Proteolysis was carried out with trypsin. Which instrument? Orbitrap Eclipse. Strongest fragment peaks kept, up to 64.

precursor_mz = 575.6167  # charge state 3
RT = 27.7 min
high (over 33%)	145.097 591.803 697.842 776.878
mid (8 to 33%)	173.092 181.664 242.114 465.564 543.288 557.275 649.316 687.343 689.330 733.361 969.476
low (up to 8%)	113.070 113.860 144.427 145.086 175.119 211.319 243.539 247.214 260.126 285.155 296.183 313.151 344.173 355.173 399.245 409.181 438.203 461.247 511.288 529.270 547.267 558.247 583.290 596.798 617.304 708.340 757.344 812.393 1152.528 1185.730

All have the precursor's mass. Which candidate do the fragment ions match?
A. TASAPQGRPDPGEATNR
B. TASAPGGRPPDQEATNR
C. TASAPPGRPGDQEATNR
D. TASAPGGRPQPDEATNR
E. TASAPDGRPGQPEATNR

Option E: TASAPDGRPGQPEATNR. Per candidate, the matched b and y ions number 10 for A, 10 for B, 10 for C, 10 for D and 14 for E.

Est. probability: 99%
Fragment ions:
ion	m/z
y2++	145.086
a2	145.097
b2	173.092
y1	175.119
b3-H2O	242.114
b3	260.126
b4-H2O	313.151
y6++	344.173
y4	461.247
y11-NH3++	583.290
y11++	591.803
y12++	649.316
y6	687.343
y13-NH3++	689.330
y13++	697.842
y14++	733.361
y15++	776.878
y16++	812.393
y9	969.476